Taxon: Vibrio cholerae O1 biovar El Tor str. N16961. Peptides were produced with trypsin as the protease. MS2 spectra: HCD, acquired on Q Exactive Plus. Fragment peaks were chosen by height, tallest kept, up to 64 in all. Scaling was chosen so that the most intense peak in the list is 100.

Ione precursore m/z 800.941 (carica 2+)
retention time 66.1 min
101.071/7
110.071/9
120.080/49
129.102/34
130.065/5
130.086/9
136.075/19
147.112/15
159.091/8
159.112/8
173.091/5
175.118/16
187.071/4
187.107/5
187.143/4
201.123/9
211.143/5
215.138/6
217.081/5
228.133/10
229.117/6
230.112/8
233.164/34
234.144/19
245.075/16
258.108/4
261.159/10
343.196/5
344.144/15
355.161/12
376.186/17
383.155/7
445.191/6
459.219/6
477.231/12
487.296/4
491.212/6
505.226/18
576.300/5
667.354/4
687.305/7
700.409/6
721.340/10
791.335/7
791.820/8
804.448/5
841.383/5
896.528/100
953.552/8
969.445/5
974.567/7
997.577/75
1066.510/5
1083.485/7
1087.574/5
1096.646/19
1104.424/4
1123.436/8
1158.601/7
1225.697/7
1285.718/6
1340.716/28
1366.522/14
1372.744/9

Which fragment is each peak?
175.118 y1 +R, 487.296 y4 +QAI, 700.409 y6 +NV, 896.528 y8 +PV, 997.577 y9 +T, 1096.646 y10 +V, 1225.697 y11 +E, 1340.716 y12 +D, 261.159 b2 +FI, 376.186 b3 +D, 505.226 b4 +E, 233.164 a2, 477.231 a4, 201.123 internal-VT, 217.081 internal-DE-CO, 228.133 internal-VQ, 229.117 internal-ID, 245.075 internal-DE, 344.144 internal-DEV, 445.191 internal-DEVT, 101.071 Imm-Q, 120.080 Imm-F

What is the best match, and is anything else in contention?
FIDEVTPVNVQAIR
Estimated confidence: 0.99

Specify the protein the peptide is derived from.
Protein HflK (hflK, Q9KV09), residues 118 to 131.

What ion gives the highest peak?
Assignment for m/z 896.528: y8, i.e. the last 8 residues (PVNVQAIR), charge 1+.

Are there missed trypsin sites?
Missed cleavages: none.